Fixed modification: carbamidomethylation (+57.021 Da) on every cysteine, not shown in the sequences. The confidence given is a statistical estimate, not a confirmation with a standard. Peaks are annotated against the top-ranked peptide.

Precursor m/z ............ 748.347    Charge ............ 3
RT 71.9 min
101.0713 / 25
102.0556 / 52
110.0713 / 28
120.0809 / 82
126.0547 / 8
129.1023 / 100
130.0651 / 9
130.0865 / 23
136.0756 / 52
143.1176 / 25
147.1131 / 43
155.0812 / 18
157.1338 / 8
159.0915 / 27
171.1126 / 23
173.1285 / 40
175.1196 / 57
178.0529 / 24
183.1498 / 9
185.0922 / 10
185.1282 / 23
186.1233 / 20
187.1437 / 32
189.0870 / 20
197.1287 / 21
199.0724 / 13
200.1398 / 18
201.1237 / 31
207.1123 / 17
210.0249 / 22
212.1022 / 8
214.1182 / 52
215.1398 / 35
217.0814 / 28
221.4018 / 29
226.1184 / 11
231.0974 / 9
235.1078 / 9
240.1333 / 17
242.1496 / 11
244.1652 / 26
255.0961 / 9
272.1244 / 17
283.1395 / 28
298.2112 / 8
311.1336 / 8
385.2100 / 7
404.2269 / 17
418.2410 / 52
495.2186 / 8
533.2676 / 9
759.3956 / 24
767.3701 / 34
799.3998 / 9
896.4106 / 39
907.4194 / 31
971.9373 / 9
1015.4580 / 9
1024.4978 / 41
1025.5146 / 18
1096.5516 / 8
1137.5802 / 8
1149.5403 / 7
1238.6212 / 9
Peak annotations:
ion	m/z
y1 +R	175.1196
y4 +GSV	418.2410
y5 +D	533.2676
y7 +SF	767.3701
y8 +E	896.4106
y9 +K	1024.4978
y10 +L	1137.5802
y11 +T	1238.6212
y14^2 +TEE	799.3998
y16^2 +DT	907.4194
y17^2 +E	971.9373
y18^2 +S	1015.4580
b2 +[Carbamyl]-GL	214.1182
b3-H2O	283.1395
a2	186.1233
immonium E	102.0556
immonium F	120.0809
Proposed sequence: [Carbamyl]-GLSEDTTEETLKESFDGSVR
Match confidence: high, 99%
Competing matches: none
Protein match: Nucleolin (NCL, P19338)
Position in protein: 578-597
Organism: Homo sapiens
Neutral mass: 2242.019 Da
Order not fixed by the main ion series: G1-L2, D5-T6, T7-E9, S14-F15, G17-V19

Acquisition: Origin (species): Homo sapiens. Conditions of this sample: material: colon tissue; method: LC-MS/MS, Q Exactive HF. Enzymatic digestion was performed using trypsin. Fragmented by HCD.